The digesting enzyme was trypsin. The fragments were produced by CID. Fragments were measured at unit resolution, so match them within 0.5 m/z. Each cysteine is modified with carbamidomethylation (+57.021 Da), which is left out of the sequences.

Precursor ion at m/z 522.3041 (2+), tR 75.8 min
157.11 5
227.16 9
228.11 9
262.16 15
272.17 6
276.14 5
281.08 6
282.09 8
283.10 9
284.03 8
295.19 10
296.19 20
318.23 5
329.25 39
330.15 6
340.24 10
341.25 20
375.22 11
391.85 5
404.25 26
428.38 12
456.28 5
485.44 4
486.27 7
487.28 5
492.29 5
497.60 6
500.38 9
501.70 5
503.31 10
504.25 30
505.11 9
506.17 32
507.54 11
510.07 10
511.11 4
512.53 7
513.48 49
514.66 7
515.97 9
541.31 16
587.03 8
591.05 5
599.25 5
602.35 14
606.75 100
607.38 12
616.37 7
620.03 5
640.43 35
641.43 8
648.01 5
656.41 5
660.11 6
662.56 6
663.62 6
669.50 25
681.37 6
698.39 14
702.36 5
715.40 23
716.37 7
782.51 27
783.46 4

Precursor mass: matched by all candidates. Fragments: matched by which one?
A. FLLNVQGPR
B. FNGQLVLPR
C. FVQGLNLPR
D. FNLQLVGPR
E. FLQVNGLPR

Option D.

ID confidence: firm, 99%
Annotated peaks:
157.11,y1-H2O
262.16,b2
272.17,y2
329.25,y3
375.22,b3
391.85,y7++
428.38,y4
486.27,b4-NH3
503.31,b4
513.48,precursor-H2O++
541.31,y5
616.37,b5
669.50,y6
698.39,b6-NH3
715.40,b6
716.37,b6 iso1
782.51,y7
783.46,y7 iso1